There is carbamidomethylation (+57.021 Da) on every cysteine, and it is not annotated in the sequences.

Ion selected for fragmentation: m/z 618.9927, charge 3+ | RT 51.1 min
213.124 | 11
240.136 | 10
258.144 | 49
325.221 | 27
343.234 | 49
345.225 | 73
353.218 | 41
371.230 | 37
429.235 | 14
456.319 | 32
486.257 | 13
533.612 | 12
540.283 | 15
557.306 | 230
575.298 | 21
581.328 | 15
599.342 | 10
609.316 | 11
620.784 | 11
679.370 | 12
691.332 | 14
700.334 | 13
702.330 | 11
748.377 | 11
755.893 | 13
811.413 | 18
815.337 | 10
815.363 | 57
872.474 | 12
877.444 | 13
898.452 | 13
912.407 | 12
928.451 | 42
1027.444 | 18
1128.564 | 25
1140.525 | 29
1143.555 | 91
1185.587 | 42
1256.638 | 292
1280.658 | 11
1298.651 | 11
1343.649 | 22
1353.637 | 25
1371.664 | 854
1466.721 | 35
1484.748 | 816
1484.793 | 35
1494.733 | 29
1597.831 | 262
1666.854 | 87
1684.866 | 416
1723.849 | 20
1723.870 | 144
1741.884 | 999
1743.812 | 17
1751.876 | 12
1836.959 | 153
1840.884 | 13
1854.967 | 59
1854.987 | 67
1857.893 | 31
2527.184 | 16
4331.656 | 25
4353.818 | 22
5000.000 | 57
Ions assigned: 345.225 is y(3); 557.306 is y(5); 1143.555 is y(10); 1256.638 is y(11); 1371.664 is y(12); 1484.748 is y(13); 1597.831 is y(14); 1684.866 is y(15); 1741.884 is y(16); 258.144 is b(3); 371.230 is b(4); 599.342 is b(6); 540.283 is y(5)-NH3; 811.413 is y(7)-NH3; 1666.854 is y(15)-H2O; 1723.870 is y(16)-H2O; 240.136 is b(3)-H2O; 353.218 is b(4)-H2O; 581.328 is b(6)-H2O; 1280.658 is b(12)-H2O; 343.234 is a(4); 1854.967 is p; 429.235 is SLID internal
Best candidate: IGSLIDINNSRDPDGLR, probability 99%
Modified residues: none; Calculated mass: 1853.9595 Da; Intensity explained: 81%; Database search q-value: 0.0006

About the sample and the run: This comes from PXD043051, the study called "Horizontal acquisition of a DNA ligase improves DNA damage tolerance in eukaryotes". Sampled organism(s): Adineta vaga. The digesting enzyme was trypsin. What were the spectra measured on? timsTOF Pro.